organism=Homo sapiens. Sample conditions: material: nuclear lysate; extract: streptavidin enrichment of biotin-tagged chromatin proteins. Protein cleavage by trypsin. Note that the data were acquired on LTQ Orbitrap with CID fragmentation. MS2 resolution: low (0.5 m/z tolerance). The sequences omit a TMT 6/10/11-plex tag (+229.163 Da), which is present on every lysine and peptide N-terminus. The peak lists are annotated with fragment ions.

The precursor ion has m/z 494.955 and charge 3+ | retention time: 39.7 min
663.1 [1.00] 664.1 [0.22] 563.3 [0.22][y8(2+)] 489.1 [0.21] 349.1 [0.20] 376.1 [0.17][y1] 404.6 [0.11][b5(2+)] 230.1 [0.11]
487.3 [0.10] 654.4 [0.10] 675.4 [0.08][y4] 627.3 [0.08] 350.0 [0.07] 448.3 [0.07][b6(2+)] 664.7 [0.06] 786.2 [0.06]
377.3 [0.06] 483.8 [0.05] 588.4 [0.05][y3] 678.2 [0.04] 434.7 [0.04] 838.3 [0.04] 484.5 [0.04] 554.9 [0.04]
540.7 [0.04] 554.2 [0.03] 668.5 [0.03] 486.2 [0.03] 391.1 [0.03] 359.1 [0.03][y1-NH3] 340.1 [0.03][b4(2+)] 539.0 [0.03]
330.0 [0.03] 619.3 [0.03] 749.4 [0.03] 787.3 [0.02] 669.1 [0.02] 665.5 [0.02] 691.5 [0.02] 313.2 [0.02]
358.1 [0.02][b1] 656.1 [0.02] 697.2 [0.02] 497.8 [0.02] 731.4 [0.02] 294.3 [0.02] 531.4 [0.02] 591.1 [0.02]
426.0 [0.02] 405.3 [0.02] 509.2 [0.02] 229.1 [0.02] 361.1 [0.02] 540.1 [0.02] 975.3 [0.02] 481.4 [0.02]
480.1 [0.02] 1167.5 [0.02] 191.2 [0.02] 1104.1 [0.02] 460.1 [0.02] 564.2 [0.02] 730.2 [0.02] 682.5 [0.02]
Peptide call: QEGLESVLK with a sodium ion in place of a proton (+21.982 Da); the site is not settled (confidence 90%)
From protein: Junction plakoglobin (JUP, P14923)
Measured neutral mass: 1481.843 Da